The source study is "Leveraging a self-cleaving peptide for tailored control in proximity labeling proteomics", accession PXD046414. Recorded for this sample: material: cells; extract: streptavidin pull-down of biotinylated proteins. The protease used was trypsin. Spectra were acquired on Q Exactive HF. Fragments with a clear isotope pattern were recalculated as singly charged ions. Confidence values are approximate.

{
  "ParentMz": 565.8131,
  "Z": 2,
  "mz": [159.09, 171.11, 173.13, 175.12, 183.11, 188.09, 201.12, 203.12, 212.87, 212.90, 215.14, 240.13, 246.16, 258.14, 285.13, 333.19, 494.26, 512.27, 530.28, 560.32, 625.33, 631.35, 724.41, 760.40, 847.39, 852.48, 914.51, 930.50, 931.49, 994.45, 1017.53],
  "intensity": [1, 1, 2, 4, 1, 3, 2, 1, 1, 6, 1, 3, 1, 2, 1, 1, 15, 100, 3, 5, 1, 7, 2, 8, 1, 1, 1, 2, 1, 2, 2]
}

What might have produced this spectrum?
LSGLEAGAVSAR, firm

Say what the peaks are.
{"173.13": "a2", "175.12": "y1", "183.11": "b2-H2O", "201.12": "b2", "240.13": "b3-H2O", "246.16": "y2", "258.14": "b3", "333.19": "y3", "560.32": "y6", "631.35": "y7", "760.40": "y8", "930.50": "y10", "1017.53": "y11"}

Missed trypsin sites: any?
None present.